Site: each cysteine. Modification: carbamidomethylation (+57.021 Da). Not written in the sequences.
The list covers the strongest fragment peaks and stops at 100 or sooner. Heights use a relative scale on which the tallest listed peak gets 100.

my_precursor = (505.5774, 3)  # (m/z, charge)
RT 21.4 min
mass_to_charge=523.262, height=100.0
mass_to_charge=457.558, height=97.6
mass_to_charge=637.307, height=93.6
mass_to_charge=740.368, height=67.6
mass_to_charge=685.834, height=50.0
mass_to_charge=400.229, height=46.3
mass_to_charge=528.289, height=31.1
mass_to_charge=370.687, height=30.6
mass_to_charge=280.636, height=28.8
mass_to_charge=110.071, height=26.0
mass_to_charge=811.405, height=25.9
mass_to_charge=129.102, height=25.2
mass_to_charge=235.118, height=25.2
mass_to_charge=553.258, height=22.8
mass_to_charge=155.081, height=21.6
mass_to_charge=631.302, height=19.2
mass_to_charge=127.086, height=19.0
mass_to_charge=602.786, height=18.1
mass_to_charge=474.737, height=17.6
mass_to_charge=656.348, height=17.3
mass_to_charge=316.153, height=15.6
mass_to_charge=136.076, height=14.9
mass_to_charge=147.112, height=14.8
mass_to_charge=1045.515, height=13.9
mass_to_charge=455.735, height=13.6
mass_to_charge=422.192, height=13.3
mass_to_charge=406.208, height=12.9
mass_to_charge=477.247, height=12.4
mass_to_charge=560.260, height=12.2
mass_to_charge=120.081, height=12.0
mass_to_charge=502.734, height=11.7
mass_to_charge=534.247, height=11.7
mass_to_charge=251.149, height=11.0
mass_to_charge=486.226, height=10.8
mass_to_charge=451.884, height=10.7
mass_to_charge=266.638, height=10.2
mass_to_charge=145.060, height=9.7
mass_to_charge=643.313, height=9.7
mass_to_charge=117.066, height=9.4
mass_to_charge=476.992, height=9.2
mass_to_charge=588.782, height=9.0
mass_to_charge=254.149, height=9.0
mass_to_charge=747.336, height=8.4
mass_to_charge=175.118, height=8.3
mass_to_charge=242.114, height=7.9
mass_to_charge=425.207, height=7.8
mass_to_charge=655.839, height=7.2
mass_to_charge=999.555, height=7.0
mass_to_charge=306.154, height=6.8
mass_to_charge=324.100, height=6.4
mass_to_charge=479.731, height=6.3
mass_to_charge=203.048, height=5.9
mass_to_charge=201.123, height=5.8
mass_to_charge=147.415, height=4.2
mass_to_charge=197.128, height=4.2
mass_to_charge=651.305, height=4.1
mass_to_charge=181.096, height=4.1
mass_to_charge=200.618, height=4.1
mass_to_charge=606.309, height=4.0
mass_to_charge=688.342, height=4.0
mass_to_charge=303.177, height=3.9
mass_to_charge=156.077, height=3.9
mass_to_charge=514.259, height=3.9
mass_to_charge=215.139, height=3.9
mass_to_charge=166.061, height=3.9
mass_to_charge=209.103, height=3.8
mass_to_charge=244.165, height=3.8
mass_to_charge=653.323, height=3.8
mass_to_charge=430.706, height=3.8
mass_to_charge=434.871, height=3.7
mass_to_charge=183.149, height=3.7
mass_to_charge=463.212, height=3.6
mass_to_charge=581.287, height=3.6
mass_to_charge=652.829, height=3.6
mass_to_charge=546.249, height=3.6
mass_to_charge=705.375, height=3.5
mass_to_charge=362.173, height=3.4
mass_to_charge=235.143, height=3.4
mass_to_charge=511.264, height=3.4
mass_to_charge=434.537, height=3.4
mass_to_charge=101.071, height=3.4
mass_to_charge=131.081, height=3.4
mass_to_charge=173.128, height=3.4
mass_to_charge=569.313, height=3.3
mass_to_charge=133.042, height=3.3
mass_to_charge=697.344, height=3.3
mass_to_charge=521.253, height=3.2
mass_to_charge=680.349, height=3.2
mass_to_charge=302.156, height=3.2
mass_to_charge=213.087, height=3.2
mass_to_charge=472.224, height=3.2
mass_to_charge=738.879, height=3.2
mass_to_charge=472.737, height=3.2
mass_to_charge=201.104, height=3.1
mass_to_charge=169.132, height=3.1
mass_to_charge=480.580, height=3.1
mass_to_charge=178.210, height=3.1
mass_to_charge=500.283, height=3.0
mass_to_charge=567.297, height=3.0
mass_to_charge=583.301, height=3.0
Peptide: SGPPMPHAPDQPGAR 0.99
Elemental formula: C64H99N21O20S; Observed mass: 1513.710 Da; Residues the ladder does not order: S1-G2, G13-A14
Fragment matches:
175.12 y1
303.18 y3
400.23 y4
200.62 y4++
528.29 y5
643.31 y6
740.37 y7
370.69 y7++
811.41 y8
406.21 y8++
474.74 y9++
1045.52 y10
523.26 y10++
588.78 y11++
637.31 y12++
425.21 y12+++
685.83 y13++
457.56 y13+++
145.06 b2
242.11 b3
511.26 y5-NH3
362.17 y7-NH3++
514.26 y10-H2O++
117.07 a2
127.09 internal-GP-CO
155.08 internal-GP
209.10 internal-HA
213.09 internal-PD
235.12 internal-PH
306.15 internal-PHA
463.21 internal-PMPH
534.25 internal-PMPHA
560.26 internal-PPMPH
631.30 internal-PPMPHA
101.07 imm Q
110.07 imm H

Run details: Recorded for this sample: run type: standard; material: synthetic tryptic peptide pool. The instrument in this experiment was Orbitrap Fusion ETD; ions were fragmented by HCD. Source: synthetic peptides.